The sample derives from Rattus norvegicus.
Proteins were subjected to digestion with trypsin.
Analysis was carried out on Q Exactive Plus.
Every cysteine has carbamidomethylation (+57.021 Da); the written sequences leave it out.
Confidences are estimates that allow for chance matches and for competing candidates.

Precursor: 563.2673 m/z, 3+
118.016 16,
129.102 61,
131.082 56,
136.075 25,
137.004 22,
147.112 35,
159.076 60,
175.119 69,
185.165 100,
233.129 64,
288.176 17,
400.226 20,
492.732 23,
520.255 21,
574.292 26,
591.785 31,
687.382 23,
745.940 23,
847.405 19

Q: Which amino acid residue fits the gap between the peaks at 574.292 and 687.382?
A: The distance between the peaks is 113.090, which fits the residue mass of leucine or isoleucine (L/I), 113.084.

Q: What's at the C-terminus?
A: R = arginine.

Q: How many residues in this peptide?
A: The peptide is 15 residues long.

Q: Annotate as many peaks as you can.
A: 175.119 = y1 +R, 400.226 = y3 +PQ, 574.292 = y5 +SS, 687.382 = y6 +L, 847.405 = y7 +C, 492.732 = y8^2 +H, 591.785 = y10^2 +PT, 159.076 = b2 +SA, 131.082 = a2, 136.075 = immonium Y

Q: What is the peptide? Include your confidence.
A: SASPYPTHCLSSPQR (99%)